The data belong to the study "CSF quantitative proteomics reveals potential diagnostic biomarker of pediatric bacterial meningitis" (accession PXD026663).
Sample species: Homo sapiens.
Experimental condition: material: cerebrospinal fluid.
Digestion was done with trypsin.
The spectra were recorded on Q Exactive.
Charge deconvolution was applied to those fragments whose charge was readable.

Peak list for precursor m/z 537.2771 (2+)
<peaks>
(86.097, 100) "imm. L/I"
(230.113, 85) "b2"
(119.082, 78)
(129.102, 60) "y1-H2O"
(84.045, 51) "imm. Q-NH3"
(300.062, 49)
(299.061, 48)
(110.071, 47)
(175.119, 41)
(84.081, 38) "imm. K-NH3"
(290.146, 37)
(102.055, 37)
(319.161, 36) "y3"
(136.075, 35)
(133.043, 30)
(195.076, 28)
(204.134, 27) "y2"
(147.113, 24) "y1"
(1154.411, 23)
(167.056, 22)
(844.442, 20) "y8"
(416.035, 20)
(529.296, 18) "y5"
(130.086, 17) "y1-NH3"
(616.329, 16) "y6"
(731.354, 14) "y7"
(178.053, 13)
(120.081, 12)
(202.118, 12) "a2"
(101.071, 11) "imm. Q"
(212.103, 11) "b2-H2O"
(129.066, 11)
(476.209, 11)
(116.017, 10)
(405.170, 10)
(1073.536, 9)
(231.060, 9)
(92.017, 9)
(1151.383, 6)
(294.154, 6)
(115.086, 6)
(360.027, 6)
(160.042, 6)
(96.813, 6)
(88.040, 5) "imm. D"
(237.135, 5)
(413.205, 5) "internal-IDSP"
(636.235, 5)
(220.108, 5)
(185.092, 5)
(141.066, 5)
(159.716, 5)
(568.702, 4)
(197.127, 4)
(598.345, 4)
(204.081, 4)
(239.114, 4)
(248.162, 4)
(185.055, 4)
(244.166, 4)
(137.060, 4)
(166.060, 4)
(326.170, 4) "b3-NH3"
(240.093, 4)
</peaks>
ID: TQIDSPLN(+0.98)GK (prob. 0.99)
Modifications: deamidation on N8; Molecular formula: C45H76N12O18; Calculated monoisotopic mass: 1072.5401 Da; Explained intensity: 44%; Organism: Homo sapiens; Observed mass: 1072.540 Da; Residues whose order the peaks leave open: T1-Q2, P6-L7